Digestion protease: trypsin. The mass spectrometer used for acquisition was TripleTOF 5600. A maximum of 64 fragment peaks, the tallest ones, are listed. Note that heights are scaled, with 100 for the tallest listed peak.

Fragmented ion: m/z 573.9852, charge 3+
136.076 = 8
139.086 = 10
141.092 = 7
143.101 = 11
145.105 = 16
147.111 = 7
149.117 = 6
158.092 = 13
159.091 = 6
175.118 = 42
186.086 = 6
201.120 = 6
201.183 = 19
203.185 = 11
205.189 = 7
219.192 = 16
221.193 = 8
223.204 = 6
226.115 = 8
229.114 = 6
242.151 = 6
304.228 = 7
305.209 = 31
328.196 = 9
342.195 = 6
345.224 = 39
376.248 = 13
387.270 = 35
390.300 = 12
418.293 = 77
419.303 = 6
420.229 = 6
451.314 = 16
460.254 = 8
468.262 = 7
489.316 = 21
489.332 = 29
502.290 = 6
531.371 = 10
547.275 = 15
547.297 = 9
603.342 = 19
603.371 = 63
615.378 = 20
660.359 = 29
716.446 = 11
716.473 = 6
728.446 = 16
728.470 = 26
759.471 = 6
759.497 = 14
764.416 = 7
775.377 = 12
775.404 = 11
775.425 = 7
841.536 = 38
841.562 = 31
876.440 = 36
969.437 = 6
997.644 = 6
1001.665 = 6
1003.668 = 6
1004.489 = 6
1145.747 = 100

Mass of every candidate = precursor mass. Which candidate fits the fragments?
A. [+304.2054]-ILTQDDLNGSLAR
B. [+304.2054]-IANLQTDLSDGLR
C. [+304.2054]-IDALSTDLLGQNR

Choose B, [+304.2054]-IANLQTDLSDGLR. Count of matched b and y ions: 3 for A, 12 for B and 2 for C.

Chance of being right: 0.99
Peak assignments: 175.12: y1 +R, 345.22: y3 +GL, 460.25: y4 +D, 547.28: y5 +S, 660.36: y6 +L, 775.40: y7 +D, 876.44: y8 +T, 1004.49: y9 +Q, 418.29: b1 +[+304.2054]-I, 489.33: b2 +A, 603.37: b3 +N, 716.47: b4 +L, 158.09: y1-NH3, 328.20: y3-NH3, 390.30: a1, 305.21: intact tag